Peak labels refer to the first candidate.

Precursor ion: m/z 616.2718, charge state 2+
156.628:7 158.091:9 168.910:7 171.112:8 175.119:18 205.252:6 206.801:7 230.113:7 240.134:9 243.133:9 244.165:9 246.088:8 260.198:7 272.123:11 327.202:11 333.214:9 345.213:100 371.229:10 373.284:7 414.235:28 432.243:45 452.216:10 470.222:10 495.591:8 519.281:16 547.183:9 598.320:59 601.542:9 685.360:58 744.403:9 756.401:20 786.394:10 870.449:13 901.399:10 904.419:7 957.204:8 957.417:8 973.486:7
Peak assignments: 685.360 is y6, 756.401 is y7, 175.119 is y1, 870.449 is y8, 158.091 is y1-NH3, 547.183 is b5
Assignment: DDMNAPVNAER, very likely, 90%
Modified residues: none | Theoretical neutral mass: 1230.5299 Da | Precursor mass error: -0.7 ppm | Backbone bonds with an ion: 4 of 10 | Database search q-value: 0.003 | Source protein: Hydrogenase large subunit (mbhL1, O66895) | Precursor neutral mass: 1230.529 Da | Residues whose order the peaks leave open: D1-M3, P6-E10

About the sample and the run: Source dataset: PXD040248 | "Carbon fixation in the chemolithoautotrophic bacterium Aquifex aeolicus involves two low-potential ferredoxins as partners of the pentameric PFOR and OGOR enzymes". Organism: Aquifex aeolicus. The sample: strain: VF5; material: cells; medium: SME mineral medium with thiosulfate under H2/CO2; time: late exponential phase; extract: total protein extract (5% SDS), S-Trap digestion. Digestion was done with trypsin. Precursors were fragmented using HCD; instrument: Q Exactive.